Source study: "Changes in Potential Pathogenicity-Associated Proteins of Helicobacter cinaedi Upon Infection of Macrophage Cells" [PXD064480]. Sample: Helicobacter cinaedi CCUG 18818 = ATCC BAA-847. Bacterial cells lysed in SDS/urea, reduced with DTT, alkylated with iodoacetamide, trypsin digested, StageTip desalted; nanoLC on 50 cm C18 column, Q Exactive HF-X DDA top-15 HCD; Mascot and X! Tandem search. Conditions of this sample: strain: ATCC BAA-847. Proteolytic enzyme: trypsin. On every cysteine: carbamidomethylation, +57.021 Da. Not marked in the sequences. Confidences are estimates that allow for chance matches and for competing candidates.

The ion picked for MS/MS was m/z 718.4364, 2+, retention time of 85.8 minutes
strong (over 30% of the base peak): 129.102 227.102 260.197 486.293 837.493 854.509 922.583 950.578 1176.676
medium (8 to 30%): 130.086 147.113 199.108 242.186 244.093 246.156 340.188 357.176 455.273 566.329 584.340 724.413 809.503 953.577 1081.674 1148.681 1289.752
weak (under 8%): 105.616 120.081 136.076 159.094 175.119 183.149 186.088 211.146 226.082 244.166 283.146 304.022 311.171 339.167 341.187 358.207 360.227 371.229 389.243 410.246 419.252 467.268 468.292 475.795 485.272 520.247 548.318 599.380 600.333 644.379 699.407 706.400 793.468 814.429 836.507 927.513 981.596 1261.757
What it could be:
* ANIRPATLLPELK [99%]
Modifications: none
Precursor error: +1.7 ppm
Explained intensity: 67%
Cleavages seen: 8 of 12
Specificity: one end was not made by the enzyme
Order taken from the database: A1-N2, I3-R4, P5-T7
What each peak is: {"129.102": "y1-H2O", "130.086": "y1-NH3", "147.113": "y1", "183.149": "LP-CO internal", "186.088": "b2", "199.108": "PE-CO internal", "211.146": "LP internal", "227.102": "PE internal", "242.186": "y2-H2O", "260.197": "y2", "340.188": "LPE internal", "371.229": "y3-H2O", "389.243": "y3", "410.246": "b8-H2O++", "419.252": "b8++", "455.273": "b4", "475.795": "b9++", "486.293": "y4", "599.380": "y5", "706.400": "b7-H2O", "724.413": "b7", "809.503": "a8", "837.493": "b8", "922.583": "a9", "950.578": "b9", "981.596": "y9", "1148.681": "a11", "1176.676": "b11", "1261.757": "a12", "1289.752": "b12"}